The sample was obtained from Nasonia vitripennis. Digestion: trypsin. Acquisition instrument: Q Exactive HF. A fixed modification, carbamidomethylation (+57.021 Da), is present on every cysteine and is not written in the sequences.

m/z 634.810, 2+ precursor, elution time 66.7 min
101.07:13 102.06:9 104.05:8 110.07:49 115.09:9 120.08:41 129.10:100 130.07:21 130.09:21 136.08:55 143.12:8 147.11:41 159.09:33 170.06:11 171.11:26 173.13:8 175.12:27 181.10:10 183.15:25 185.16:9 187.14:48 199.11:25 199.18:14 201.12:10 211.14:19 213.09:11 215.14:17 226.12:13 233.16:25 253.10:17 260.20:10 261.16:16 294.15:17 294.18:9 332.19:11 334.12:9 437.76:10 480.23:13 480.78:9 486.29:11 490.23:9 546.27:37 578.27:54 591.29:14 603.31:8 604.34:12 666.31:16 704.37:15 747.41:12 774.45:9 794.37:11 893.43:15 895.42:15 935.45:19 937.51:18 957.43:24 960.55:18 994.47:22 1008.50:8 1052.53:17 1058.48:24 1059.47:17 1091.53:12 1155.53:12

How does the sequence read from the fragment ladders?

Precursor at m/z 634.810 and 2+, hence neutral mass 1267.605 Da.

y series (read from the C-terminus; start 19.018, water plus a proton):
y1 147.11: +128.09 = K
y2 294.15: +147.04 = M(+15.99)
y3 480.23: +186.08 = W
y4 666.31: +186.08 = W
y5 794.37: +128.06 = Q
y6 957.43: +163.06 = Y
y7 1058.48: +101.05 = T
y8 1155.53: +97.05 = P
From the end of the y ladder to the whole peptide (MH+): 113.08 = L/I

b series read N-terminus first; origin at a proton (1.007):
b2 211.14: +210.13 = a gap (could be L/I + P, in either order)
b(n) 603.31: +392.17 = a gap, not read here

For the matched peptide, IPTYQWWM[+15.9949]K, the calculated mass is 1267.606 Da. The ladders do not distinguish L from I.

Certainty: 99%
Assigned peaks: 101.07 -> Imm-Q, 104.05 -> Imm-M, 129.10 -> y(1)-18, 130.09 -> y(1)-17, 136.08 -> Imm-Y, 147.11 -> y(1), 159.09 -> Imm-W, 183.15 -> a(2), 211.14 -> b(2), 294.15 -> y(2), 294.18 -> b(3)-18, 480.23 -> y(3), 490.23 -> internal-PTYQ, 546.27 -> y(8)-64^2+, 578.27 -> y(8)^2+, 603.31 -> b(5), 666.31 -> y(4), 794.37 -> y(5), 893.43 -> y(6)-64, 957.43 -> y(6), 994.47 -> y(7)-64, 1058.48 -> y(7), 1091.53 -> y(8)-64, 1155.53 -> y(8)